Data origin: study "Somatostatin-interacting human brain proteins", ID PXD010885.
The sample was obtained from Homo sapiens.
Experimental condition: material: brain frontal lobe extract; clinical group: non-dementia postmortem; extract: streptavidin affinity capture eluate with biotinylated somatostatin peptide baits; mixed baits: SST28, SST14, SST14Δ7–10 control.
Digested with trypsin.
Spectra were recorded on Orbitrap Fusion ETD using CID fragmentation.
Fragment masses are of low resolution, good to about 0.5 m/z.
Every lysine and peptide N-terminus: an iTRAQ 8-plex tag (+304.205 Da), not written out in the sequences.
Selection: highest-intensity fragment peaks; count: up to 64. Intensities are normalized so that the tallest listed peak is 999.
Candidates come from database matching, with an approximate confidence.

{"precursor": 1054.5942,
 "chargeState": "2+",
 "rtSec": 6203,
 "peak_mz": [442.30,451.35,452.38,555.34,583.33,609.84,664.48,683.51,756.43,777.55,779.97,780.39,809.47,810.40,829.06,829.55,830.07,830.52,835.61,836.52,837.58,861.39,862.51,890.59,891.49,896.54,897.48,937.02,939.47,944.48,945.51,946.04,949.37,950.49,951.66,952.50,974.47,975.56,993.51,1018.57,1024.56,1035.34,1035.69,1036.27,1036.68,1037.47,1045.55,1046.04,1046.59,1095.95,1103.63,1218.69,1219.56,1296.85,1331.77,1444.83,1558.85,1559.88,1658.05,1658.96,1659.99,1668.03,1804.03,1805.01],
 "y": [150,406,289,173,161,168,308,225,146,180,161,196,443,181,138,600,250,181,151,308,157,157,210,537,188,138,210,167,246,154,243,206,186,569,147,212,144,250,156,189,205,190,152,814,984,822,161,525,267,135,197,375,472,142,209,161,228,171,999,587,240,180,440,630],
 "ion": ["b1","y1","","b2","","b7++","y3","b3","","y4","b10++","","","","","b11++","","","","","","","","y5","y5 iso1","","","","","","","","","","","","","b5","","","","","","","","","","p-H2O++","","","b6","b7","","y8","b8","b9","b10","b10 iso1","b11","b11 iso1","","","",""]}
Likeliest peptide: HLQEYQDLLNVK
Estimated confidence: 99%
Modified residues: only the fixed ones
Explained intensity: 37%
Bonds covered: 11 of 11
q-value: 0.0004
Protein match: Glial fibrillary acidic protein (GFAP, P14136)
Residues: 345-356
Precursor neutral mass: 2107.174 Da
Residues the ladder does not order: none